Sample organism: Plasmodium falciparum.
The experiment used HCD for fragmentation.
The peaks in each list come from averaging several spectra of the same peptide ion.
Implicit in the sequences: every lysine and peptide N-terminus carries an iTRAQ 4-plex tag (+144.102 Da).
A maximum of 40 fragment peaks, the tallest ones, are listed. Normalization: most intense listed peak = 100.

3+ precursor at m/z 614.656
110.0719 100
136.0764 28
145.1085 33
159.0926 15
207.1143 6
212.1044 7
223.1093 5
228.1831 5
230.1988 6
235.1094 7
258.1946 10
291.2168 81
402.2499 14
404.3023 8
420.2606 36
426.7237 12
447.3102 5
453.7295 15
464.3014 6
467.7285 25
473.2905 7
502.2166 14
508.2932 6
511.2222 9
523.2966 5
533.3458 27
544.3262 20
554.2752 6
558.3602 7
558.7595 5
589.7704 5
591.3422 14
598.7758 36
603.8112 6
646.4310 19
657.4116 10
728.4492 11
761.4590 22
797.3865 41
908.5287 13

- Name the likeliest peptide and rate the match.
  ISYSSDHFDLLEK (0.99)

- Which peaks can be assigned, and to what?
  110.07: immonium H, 291.22: y1, 797.39: b6, 598.78: b9 2+, 420.26: y2, 145.11: tag ion, 136.08: immonium Y, 533.35: y3, 467.73: b7 2+, 761.46: y5, 646.43: y4, 402.25: y2-H2O, 908.53: y6, 258.19: b1, 230.20: a1, 508.29: b3, 523.30: y7 2+, 589.77: b9-H2O 2+